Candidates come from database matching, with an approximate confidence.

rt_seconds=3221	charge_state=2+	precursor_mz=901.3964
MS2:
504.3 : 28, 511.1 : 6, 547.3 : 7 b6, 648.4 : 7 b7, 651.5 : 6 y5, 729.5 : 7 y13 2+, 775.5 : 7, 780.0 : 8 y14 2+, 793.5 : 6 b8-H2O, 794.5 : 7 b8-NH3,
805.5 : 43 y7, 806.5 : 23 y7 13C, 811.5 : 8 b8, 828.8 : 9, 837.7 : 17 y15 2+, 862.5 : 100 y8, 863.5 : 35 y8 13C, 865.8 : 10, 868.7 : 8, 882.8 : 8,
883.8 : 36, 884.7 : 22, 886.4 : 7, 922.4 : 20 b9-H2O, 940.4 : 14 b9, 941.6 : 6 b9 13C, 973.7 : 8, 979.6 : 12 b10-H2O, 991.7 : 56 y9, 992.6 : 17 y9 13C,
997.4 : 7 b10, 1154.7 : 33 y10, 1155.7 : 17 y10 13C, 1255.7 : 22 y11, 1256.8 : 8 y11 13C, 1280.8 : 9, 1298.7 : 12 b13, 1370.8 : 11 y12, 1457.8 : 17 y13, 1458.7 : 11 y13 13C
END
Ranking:
1. AGN(deam)TSDTYEGPGFTIDR (prob. 95%)
Modified residues: deamidation on N3; Elemental formula: C76H112N20O31; Calculated mass: 1800.7802 Da; Intensity explained: 77%; Bonds covered: 11 of 16; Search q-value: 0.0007

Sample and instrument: The peptides come from proteins digested with trypsin. Fragmentation method: CID. The fragment scans are low resolution (about ±0.5 m/z).